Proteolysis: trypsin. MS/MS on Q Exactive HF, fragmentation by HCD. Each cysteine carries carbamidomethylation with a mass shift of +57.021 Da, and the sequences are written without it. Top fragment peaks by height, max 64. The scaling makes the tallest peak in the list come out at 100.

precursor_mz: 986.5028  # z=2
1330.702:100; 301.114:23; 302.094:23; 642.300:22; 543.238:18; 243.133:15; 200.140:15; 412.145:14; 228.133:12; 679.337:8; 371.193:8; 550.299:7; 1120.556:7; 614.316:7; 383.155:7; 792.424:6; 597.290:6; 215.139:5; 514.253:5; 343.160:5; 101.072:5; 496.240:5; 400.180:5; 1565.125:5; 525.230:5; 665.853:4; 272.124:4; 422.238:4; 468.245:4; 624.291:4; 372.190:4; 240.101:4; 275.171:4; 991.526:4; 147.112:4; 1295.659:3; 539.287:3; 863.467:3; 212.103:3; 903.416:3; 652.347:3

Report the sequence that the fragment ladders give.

A precursor at m/z 986.5028 with charge 2+ means a neutral mass of 1970.991 Da.

Stepping through the y ions from the C-terminus, beginning from water plus a proton (19.018):
y1 147.112: +128.094 = K
y2 275.171: +128.059 = Q
y3 422.238: +147.067 = F
y4 550.299: +128.061 = Q
y5 679.337: +129.038 = E
y6 792.424: +113.087 = L/I
y7 863.467: +71.043 = A
y8 991.526: +128.059 = Q
y9 1120.556: +129.030 = E
y11 1330.702: +210.146 = perhaps L/I + P (order unknown)
Gap from the last y ion to MH+: 641.30 = unidentified residues

b ladder (N-terminus first), start = proton (1.007):
b2 243.133: +242.126 = perhaps E + L/I, or K + N (order unknown)
b3 371.193: +128.060 = Q
b5 543.238: +172.045 = perhaps D + G (order unknown)
b6 642.300: +99.062 = V

What the steps support is (242.126 Da)Q(172.045 Da)V(210.146 Da)EQALEQFQK; they leave the rest open. Each L may be isoleucine.

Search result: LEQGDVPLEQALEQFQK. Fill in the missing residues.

LE accounts for the 242.126 gap (calc. 242.127).
GD accounts for the 172.045 gap (calc. 172.048).
PL accounts for the 210.146 gap (calc. 210.137).
Calculated mass 1970.995 Da; observed 1970.991 Da.

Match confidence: 99%
Labelled peaks:
  1330.70 y11
  301.11 internal QGD
  642.30 b6
  543.24 b5
  243.13 b2
  679.34 y5
  371.19 b3
  550.30 y4
  1120.56 y9
  614.32 a6
  792.42 y6
  215.14 a2
  101.07 Q immonium
  400.18 internal QGDV
  525.23 b5-H2O
  665.85 y11++
  272.12 internal GDV
  422.24 y3
  468.25 internal PLEQ
  624.29 b6-H2O
  275.17 y2
  991.53 y8
  147.11 y1
  863.47 y7